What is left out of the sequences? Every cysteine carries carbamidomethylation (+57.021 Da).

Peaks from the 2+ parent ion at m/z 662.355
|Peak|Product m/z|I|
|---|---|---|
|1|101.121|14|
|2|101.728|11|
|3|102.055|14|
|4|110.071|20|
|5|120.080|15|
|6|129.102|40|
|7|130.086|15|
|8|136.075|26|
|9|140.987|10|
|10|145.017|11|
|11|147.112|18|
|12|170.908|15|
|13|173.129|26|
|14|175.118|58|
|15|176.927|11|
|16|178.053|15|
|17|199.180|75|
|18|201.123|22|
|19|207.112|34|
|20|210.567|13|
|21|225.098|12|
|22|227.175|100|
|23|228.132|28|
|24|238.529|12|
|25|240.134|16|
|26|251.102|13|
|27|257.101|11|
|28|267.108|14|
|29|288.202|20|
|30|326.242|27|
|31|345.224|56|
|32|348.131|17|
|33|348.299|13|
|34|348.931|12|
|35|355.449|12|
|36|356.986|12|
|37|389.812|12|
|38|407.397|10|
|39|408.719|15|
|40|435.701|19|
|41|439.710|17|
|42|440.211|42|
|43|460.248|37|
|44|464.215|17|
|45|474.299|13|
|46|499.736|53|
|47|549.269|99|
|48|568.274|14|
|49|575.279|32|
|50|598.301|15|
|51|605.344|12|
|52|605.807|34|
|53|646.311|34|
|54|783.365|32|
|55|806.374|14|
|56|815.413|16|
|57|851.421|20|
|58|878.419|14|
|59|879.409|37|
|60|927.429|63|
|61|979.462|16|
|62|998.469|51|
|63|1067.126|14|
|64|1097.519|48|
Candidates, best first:
- IIVAGSHAN(+0.98)DLGR, probability 0.99
PTMs: deamidation on N9 | Intensity explained: 55% | Cleavages seen: 11 of 12 | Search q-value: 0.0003 | Measured neutral mass: 1322.695 Da
Labelled peaks: 227.175 = b2+ | 549.269 = y11++ | 199.180 = a2+ | 927.429 = y9+ | 175.118 = y1+ | 345.224 = y3+ | 499.736 = y10++ | 998.469 = y10+ | 1097.519 = y11+ | 460.248 = y4+ | 646.311 = y6+ | 605.807 = y12++ | 575.279 = y5+ | 783.365 = y7+ | 228.132 = VAG internal | 326.242 = b3+ | 110.071 = imm H | 435.701 = y8++ | 464.215 = y9++ | 225.098 = SH internal

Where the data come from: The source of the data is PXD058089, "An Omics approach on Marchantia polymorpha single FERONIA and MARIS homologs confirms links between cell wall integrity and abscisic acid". Source species: Marchantia polymorpha. Experimental condition: run type: fraction series; material: thallus with rhizoids; pooled conditions: Tak-1, Tak-2, Mpfer-1, Mpmri-1; extract: strong cation exchange fractionation; fraction: SCX fraction 7. Peptides were produced with trypsin as the protease. How were the spectra acquired? On Q Exactive Plus, using HCD.